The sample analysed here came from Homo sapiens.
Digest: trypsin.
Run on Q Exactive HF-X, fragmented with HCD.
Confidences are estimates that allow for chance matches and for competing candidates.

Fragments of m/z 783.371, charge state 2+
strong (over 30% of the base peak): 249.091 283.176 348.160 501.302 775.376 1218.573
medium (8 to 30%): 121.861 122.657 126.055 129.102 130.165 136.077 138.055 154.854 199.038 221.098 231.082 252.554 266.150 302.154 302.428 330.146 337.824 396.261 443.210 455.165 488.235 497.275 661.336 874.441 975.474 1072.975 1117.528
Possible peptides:
* M[Oxidation]TVTDQVNC[Carbamidomethyl]PK[Carbamidomethyl]LS | medium, 70%
* other | very low, 30%
Precursor neutral mass: 1564.727 Da
Fragment ions: 221.098 [a2] | 231.082 [b2-18] | 249.091 [b2] | 283.176 [internal-PK[Carbamidomethyl]] | 330.146 [b3-18] | 348.160 [b3] | 396.261 [internal-PK[Carbamidomethyl]L] | 443.210 [internal-C[Carbamidomethyl]PK[Carbamidomethyl]] | 501.302 [y4] | 661.336 [y5] | 775.376 [y6] | 874.441 [y7] | 1117.528 [y9] | 1218.573 [y10]